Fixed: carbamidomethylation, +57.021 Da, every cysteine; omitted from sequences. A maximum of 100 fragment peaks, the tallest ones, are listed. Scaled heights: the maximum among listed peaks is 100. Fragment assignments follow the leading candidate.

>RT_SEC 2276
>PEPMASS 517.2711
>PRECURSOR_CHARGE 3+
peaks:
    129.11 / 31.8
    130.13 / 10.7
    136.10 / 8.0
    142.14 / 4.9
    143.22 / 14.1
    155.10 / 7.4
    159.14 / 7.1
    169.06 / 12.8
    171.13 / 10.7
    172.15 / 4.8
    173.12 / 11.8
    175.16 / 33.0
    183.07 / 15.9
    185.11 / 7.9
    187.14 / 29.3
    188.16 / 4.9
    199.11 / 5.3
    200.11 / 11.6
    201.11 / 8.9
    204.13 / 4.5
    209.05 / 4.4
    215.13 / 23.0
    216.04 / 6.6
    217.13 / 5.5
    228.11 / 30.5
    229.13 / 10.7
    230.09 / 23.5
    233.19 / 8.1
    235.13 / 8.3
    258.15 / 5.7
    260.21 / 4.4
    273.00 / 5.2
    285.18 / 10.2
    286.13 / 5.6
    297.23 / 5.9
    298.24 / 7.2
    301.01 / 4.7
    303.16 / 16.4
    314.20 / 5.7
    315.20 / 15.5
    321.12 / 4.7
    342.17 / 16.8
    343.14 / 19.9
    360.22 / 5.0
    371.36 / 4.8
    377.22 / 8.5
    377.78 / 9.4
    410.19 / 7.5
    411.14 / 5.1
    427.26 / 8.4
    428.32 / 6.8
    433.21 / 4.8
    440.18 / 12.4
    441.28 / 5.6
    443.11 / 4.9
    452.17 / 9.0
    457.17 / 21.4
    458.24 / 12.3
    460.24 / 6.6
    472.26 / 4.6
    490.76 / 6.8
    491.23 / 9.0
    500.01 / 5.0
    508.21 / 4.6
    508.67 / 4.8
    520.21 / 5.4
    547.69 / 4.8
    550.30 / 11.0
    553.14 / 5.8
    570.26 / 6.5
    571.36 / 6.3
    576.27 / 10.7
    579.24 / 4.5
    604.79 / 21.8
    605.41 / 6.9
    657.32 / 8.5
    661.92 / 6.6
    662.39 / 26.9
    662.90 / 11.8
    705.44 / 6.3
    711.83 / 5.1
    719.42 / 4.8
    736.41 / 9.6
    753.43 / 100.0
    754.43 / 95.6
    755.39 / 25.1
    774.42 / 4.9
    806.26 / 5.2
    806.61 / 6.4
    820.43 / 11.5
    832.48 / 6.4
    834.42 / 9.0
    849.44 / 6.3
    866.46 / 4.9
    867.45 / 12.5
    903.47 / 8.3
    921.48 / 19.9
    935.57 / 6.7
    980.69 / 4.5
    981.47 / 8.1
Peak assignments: 175.16 is y1 +R, 303.16 is y2 +K, 753.43 is y6, 377.22 is y6 2+, 866.46 is y7 +I, 491.23 is y8 2+ +N, 576.27 is y10 2+ +GL, 604.79 is y11 2+ +G, 661.92 is y12 2+ +D, 129.11 is b2 +GA, 228.11 is b3 +V, 343.14 is b4 +D, 457.17 is b6 +GG, 570.26 is b7 +L, 285.18 is y2-H2O, 200.11 is a3
Candidate: GAVDGGLNIPHSEKR - confident
Modifications: none
Formula: C65H108N22O22
Monoisotopic mass: 1548.8009 Da
Matched intensity: 30%
Bond coverage: 10 of 14
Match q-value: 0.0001
From protein: Large ribosomal subunit protein uL18 C-terminal eukaryotes domain-containing protein (AB1Y20_023237, A0AB34JFM4)
Protein positions: 164-178
Observed mass: 1548.791 Da

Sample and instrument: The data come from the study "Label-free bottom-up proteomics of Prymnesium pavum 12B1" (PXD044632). The specimen is from Prymnesium parvum. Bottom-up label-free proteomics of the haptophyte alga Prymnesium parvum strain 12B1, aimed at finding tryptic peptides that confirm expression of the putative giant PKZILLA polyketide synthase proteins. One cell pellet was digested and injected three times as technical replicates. Sample details: strain: 12B1; material: lyophilized cell pellet; extract: tryptic peptides (urea/SDS lysate). Digest: trypsin. Mass spectrometer Orbitrap Fusion, fragmentation HCD. Fragment m/z values are accurate only to about 0.5.